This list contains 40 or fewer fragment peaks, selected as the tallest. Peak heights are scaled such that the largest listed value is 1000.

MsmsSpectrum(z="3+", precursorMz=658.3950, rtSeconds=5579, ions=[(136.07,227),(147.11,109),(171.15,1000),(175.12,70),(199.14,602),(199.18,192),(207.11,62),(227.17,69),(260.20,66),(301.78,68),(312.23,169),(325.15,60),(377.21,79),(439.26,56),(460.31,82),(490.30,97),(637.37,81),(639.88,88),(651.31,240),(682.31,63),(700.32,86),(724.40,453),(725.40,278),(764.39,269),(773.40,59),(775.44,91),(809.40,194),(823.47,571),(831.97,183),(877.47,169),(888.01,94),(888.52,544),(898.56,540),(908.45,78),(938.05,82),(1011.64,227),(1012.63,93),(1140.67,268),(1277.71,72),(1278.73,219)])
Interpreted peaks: {"147.11": "y1+", "260.20": "y2+", "460.31": "y4+", "898.56": "y8+", "1011.64": "y9+", "1140.67": "y10+", "888.01": "y16++", "199.14": "b2+", "312.23": "b3+", "171.15": "a2+", "439.26": "int(PILD)"}
Plausible peptides: {"VVLIGDVHELPILDLSIK": 0.90}
Modifications: none; Molecular formula: C92H157N21O26; Theoretical neutral mass: 1972.1609 Da; Explained intensity: 40%; Bond coverage: 8 of 17; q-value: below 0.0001; Precursor neutral mass: 1972.163 Da; Residues the ladder does not order: I4-H8, P11-D14, L15-S16
Likely co-fragmented peptide: ELQEEAYSTVVSFLTTR [z=3] - y1+ 175.12, y3+ 377.21, y4+ 490.30, y5+ 637.37, b6+ 700.32, y6+ 724.40, y7+ 823.47

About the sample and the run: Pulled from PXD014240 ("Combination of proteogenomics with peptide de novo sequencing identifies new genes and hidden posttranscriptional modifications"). The origin of the sample is Sordaria macrospora. Sample details: strain: R19027 (wild type); genotype: wild type; genome: PRJNA391581; material: mycelium; time: 7 days; medium: BMM liquid medium; method: trypsin digestion, pH 8. The protease here was trypsin.